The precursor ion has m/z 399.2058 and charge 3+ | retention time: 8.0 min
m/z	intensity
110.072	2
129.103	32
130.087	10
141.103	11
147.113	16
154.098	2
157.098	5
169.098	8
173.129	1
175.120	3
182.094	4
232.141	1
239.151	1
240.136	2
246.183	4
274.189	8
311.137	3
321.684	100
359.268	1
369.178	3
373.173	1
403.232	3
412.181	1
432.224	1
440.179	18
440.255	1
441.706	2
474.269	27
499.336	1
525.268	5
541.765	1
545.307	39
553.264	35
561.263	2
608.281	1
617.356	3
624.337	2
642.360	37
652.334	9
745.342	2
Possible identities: {"LTVHHFNDGR": "90%"}
Formula: C52H78N18O15; Calculated monoisotopic mass: 1194.5894 Da; Precursor error: +5.1 ppm; Share of listed intensity explained: 4%; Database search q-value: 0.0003; Protein: CoA-substrate-specific enzyme activase domain protein (DEACI_0520, A0A8S0W230); Residues: 613-622; Taxon: Acididesulfobacillus acetoxydans; Neutral mass: 1194.596 Da; Residues whose order the peaks leave open: T2-V3, F6-D8
Assignments:
175.12 → y1
110.07 → immonium H
441.71 → y7++
745.34 → y6
373.17 → y6++
608.28 → y5
541.77 → y9++
232.14 → y2

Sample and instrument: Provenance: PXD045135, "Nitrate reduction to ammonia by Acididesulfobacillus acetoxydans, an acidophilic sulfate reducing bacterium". Sample from Acididesulfobacillus acetoxydans. Experimental condition: strain: DSM 29876; material: cells; medium: anoxic basal medium with glycerol and yeast extract; time: mid-exponential phase; treatment: nitrate as electron acceptor (20 mM nitrate). enzyme=trypsin. Instrument: Orbitrap Exploris 480, HCD.